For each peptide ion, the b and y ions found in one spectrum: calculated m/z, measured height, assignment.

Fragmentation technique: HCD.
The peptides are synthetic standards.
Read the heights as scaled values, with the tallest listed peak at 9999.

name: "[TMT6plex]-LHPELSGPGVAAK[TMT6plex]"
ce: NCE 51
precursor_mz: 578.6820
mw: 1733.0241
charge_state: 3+
mzs: [240.660, 289.187, 343.254, 353.708, 376.276, 447.313, 480.313, 518.350, 577.366, 617.418, 674.440, 706.409, 771.493, 819.493]
intensities: [900, 400, 8300, 1500, 2600, 2500, 9999, 2900, 100, 400, 700, 800, 200, 100]
label: ["b2(2+)", "b3(2+)", "b1", "b4(2+)", "y1", "y2", "b2", "y3", "b3", "y4", "y5", "b4", "y6", "b5"]

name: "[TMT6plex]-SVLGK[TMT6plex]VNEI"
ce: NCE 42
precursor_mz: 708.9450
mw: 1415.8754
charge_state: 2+
mzs: [132.102, 317.202, 416.271, 472.321, 521.855, 529.355, 578.876, 586.376, 643.398, 831.514, 888.535, 943.634, 1001.619, 1100.688]
intensities: [100, 9999, 8998, 4899, 1300, 5297, 3701, 2800, 1899, 700, 3701, 200, 2500, 1300]
label: ["y1", "b1", "b2", "b5(2+)", "b6(2+)", "b3", "b7(2+)", "b4", "b8(2+)", "y5", "y6", "b5", "y7", "y8"]

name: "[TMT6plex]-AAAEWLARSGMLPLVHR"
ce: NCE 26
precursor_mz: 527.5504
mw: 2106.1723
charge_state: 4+
mzs: [175.119, 206.127, 301.207, 311.195, 312.178, 367.737, 372.244, 411.246, 443.282, 524.330, 549.817, 572.324, 618.853, 621.383, 621.843, 675.395, 687.364, 734.467, 743.906, 758.403, 768.435, 792.432, 848.974, 1373.720]
intensities: [800, 200, 200, 3899, 900, 200, 200, 2700, 500, 2099, 200, 1100, 700, 5698, 3300, 800, 9999, 100, 6899, 400, 400, 100, 600, 100]
label: ["y1", "y3(2+)", "b1", "y5(2+)", "y2", "y6(2+)", "b2", "y3", "b3", "y4", "b8(2+)", "b4", "y11(2+)", "y5", "b10(2+)", "y12(2+)", "b11(2+)", "y6", "b12(2+)", "b5", "y13(2+)", "b13(2+)", "b14(2+)", "b11"]

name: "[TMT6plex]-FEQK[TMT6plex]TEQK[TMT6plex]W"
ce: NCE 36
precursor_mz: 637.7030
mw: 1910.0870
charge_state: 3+
mzs: [205.097, 377.239, 496.302, 506.281, 546.826, 562.355, 611.348, 634.340, 639.385, 675.377, 690.414, 703.414, 767.935, 819.456, 920.504, 991.598, 1092.645, 1221.688, 1277.762, 1349.747]
intensities: [476, 6430, 4284, 9999, 2856, 6904, 9286, 4047, 3571, 6430, 7616, 6904, 8568, 4523, 5952, 714, 476, 1190, 476, 1190]
label: ["y1", "b1", "b4(2+)", "b2", "b5(2+)", "y2", "b6(2+)", "b3", "y6(2+)", "b7(2+)", "y3", "y7(2+)", "y8(2+)", "y4", "y5", "b4", "b5", "b6", "y6", "b7"]

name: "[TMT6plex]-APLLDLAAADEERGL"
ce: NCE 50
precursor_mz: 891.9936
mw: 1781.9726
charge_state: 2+
mzs: [132.102, 189.123, 301.207, 345.224, 398.260, 474.267, 511.344, 603.310, 624.428, 718.337, 739.455, 789.374, 852.539, 860.411, 923.576, 931.448, 1044.532, 1159.559]
intensities: [600, 1100, 9999, 3100, 2199, 2099, 3200, 1800, 700, 200, 5297, 100, 400, 200, 100, 700, 500, 100]
label: ["y1", "y2", "b1", "y3", "b2", "y4", "b3", "y5", "b4", "y6", "b5", "y7", "b6", "y8", "b7", "y9", "y10", "y11"]

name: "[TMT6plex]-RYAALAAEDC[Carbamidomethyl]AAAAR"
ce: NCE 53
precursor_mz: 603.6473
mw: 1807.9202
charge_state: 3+
mzs: [175.119, 193.639, 246.156, 275.171, 310.690, 317.193, 346.208, 386.271, 388.230, 402.750, 438.269, 459.267, 473.787, 538.309, 549.335, 595.822, 619.298, 620.372, 691.409, 734.325, 804.493, 875.530, 1190.637]
intensities: [9999, 3601, 1300, 1200, 2600, 1500, 2400, 2900, 1899, 2900, 2600, 1800, 1100, 900, 700, 1200, 1999, 1999, 3200, 500, 1600, 600, 400]
label: ["y1", "b1(2+)", "y2", "b2(2+)", "b3(2+)", "y3", "b4(2+)", "b1", "y4", "b5(2+)", "b6(2+)", "y5", "b7(2+)", "b8(2+)", "b2", "b9(2+)", "y6", "b3", "b4", "y7", "b5", "b6", "b9"]

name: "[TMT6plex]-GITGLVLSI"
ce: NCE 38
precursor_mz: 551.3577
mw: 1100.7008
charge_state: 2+
mzs: [132.102, 219.134, 287.192, 332.218, 400.276, 501.323, 558.345, 671.429, 770.497, 883.581, 970.613]
intensities: [1100, 3601, 200, 200, 500, 400, 3601, 9999, 8197, 900, 100]
label: ["y1", "y2", "b1", "y3", "b2", "b3", "b4", "b5", "b6", "b7", "b8"]

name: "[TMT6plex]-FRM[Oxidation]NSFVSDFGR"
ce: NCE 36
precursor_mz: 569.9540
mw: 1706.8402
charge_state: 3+
mzs: [175.119, 232.140, 267.173, 377.239, 379.209, 441.229, 494.236, 514.763, 581.268, 607.813, 665.327, 680.336, 767.372, 827.405, 914.437, 1028.480]
intensities: [1999, 300, 800, 300, 9999, 200, 600, 300, 3501, 100, 1400, 2099, 200, 1100, 500, 600]
label: ["y1", "y2", "b2(2+)", "b1", "y3", "b5(2+)", "y4", "b6(2+)", "y5", "b8(2+)", "b9(2+)", "y6", "b11(2+)", "y7", "y8", "y9"]

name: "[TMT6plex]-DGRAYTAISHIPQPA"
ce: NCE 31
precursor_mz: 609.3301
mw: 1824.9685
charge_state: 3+
mzs: [187.108, 345.197, 412.219, 525.303, 539.298, 582.814, 651.344, 707.886, 756.412, 820.441, 1077.589, 1164.621, 1301.680]
intensities: [4199, 300, 1500, 200, 300, 1500, 9999, 5297, 200, 1300, 100, 500, 100]
label: ["y2", "b1", "y4", "y5", "b8(2+)", "b9(2+)", "b10(2+)", "b11(2+)", "b12(2+)", "b13(2+)", "b8", "b9", "b10"]

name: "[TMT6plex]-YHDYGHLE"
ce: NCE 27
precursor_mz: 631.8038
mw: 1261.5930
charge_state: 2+
mzs: [261.145, 393.234, 398.203, 433.206, 455.225, 501.735, 530.292, 558.277, 618.288, 645.319, 733.315, 808.383, 865.404, 1002.463]
intensities: [800, 200, 700, 100, 400, 9999, 300, 3899, 1400, 3100, 200, 700, 1800, 500]
label: ["y2", "b1", "y3", "b5(2+)", "y4", "b6(2+)", "b2", "b7(2+)", "y5", "b3", "y6", "b4", "b5", "b6"]

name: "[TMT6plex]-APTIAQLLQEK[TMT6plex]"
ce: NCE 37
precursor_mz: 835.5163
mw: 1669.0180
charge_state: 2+
mzs: [301.207, 376.276, 398.260, 499.308, 505.318, 612.392, 633.377, 683.429, 685.416, 746.461, 811.488, 859.545, 924.572, 987.604, 1037.656, 1058.641, 1165.714, 1171.725, 1272.772, 1294.757, 1369.825]
intensities: [9999, 4299, 500, 2300, 3100, 2500, 4299, 2600, 500, 4099, 3701, 2800, 2500, 2099, 1600, 3300, 900, 800, 400, 700, 4799]
label: ["b1", "y1", "b2", "b3", "y2", "b4", "y3", "b5", "y10(2+)", "y4", "b6", "y5", "b7", "y6", "b8", "y7", "b9", "y8", "y9", "b10", "y10"]

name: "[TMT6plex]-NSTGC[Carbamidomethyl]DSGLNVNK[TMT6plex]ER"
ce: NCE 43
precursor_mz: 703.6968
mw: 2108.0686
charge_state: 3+
mzs: [175.119, 304.162, 331.213, 344.213, 388.235, 431.245, 437.769, 494.790, 532.293, 551.333, 579.843, 589.314, 623.359, 661.419, 749.345, 760.888, 775.462, 789.399, 839.923, 864.372, 874.531, 883.439, 951.404, 967.986, 988.574, 1008.425, 1121.509, 1158.679, 1235.552, 1245.711, 1360.738]
intensities: [9999, 1400, 300, 5000, 300, 3401, 1000, 900, 3501, 600, 800, 3401, 7699, 500, 1700, 500, 1999, 800, 600, 5497, 1300, 900, 1400, 800, 1800, 4199, 600, 600, 700, 900, 300]
label: ["y1", "y2", "y3(2+)", "b1", "y4(2+)", "b2", "y5(2+)", "y6(2+)", "b3", "y7(2+)", "y8(2+)", "b4", "y9(2+)", "y3", "b5", "y11(2+)", "y4", "y12(2+)", "y13(2+)", "b6", "y5", "y14(2+)", "b7", "b14(2+)", "y6", "b8", "b9", "y8", "b10", "y9", "y10"]

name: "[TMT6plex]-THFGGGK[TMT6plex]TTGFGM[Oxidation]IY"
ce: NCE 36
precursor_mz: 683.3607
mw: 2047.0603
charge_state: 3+
mzs: [182.081, 234.642, 295.165, 308.176, 331.218, 336.687, 365.198, 393.708, 468.277, 572.337, 615.345, 622.861, 672.367, 673.385, 701.896, 775.430, 803.941, 877.458]
intensities: [3798, 900, 1999, 1200, 3300, 1200, 600, 500, 9198, 2500, 1500, 1999, 700, 1999, 3999, 2700, 9999, 1300]
label: ["y1", "b2(2+)", "y2", "b3(2+)", "b1", "b4(2+)", "b5(2+)", "b6(2+)", "b2", "b7(2+)", "b3", "b8(2+)", "b4", "b9(2+)", "b10(2+)", "b11(2+)", "b12(2+)", "b13(2+)"]

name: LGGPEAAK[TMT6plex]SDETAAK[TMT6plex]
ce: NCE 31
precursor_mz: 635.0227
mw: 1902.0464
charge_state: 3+
mzs: [171.113, 228.134, 376.276, 447.313, 454.230, 477.285, 518.350, 525.267, 578.314, 619.398, 654.382, 689.901, 725.419, 748.440, 789.941, 863.467, 895.488, 950.499]
intensities: [633, 759, 4304, 6201, 759, 506, 5571, 886, 2405, 5444, 5947, 9999, 5947, 3164, 1772, 1139, 1139, 2785]
label: ["b2", "b3", "y1", "y2", "b5", "b8(2+)", "y3", "b6", "b10(2+)", "y4", "y8(2+)", "y9(2+)", "y10(2+)", "y5", "y11(2+)", "y6", "y14(2+)", "y7"]